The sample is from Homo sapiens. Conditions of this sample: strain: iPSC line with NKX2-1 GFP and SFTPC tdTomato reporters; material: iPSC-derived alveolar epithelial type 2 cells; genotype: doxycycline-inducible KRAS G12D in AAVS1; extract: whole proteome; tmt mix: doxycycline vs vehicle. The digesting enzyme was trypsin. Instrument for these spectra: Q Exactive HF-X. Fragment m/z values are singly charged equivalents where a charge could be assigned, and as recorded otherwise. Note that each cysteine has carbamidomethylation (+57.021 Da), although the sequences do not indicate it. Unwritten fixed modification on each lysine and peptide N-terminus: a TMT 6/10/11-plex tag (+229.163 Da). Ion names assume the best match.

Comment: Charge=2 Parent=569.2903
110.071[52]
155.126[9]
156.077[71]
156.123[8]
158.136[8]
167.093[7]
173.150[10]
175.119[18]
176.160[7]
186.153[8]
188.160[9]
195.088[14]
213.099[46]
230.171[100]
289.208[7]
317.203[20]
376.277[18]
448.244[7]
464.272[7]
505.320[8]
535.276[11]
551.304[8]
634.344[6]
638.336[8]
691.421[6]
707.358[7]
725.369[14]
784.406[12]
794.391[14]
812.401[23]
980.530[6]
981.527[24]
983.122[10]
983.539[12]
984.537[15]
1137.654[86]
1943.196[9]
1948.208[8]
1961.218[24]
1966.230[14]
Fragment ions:
- 230.17: intact tag
- 156.08: y1
- 110.07: immonium H
- 213.10: y2
- 812.40: b6
- 317.20: b1
- 725.37: b5
- 195.09: y2-H2O
- 794.39: b6-H2O
- 784.41: a6
- 551.30: b3
- 638.34: b4
- 707.36: b5-H2O
- 289.21: a1
- 464.27: b2
Top hit: SFSSSSIGH, 0.99
Modifications: only the fixed ones
Molecular formula: C46[13C]4H77N12[15N]O17
Monoisotopic mass: 1136.5665 Da
Intensity explained: 54%
Bond coverage: 8 of 8
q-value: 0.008
Protein: Desmoplakin (DSP, P15924)
Protein positions: 2863-2871
Organism: Homo sapiens
Specificity: one end was not made by the enzyme
Order not shown by the fragments: none